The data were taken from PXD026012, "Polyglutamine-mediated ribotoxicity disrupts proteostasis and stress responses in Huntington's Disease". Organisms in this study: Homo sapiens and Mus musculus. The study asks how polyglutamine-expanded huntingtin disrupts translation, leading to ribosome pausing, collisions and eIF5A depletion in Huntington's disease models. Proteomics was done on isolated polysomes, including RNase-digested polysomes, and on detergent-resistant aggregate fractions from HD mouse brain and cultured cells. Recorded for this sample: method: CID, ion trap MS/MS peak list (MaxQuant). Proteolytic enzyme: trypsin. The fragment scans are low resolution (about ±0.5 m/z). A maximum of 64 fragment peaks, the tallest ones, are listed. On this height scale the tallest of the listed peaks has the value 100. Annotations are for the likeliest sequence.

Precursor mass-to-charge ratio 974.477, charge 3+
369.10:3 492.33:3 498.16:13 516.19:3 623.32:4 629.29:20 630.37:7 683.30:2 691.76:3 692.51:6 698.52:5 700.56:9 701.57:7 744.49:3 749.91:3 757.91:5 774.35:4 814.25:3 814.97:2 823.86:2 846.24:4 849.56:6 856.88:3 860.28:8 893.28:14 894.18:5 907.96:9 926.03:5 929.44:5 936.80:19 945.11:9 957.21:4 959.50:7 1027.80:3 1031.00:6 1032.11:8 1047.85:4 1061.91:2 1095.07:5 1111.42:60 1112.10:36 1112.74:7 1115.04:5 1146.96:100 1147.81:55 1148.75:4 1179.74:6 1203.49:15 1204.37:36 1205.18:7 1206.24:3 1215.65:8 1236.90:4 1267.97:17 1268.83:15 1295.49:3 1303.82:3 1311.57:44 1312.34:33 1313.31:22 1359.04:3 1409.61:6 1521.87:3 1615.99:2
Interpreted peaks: {"1146.96": "y20^2+", "1111.42": "y19^2+", "1311.57": "y23^2+", "936.80": "y25^3+", "1267.97": "y22^2+", "1203.49": "y21^2+", "893.28": "y16^2+", "1215.65": "b22^2+", "1031.00": "y18^2+", "849.56": "y15^2+", "692.51": "y6", "774.35": "y7-NH3", "1521.87": "b14", "814.25": "y14^2+", "1295.49": "b12", "492.33": "y4", "683.30": "b7-H2O"}
Potential peptides:
- [Carbamyl]-ASVSELAC[Carbamidomethyl]IYSALILHDDEVTVTEDK - 0.35
Precursor neutral mass: 2920.409 Da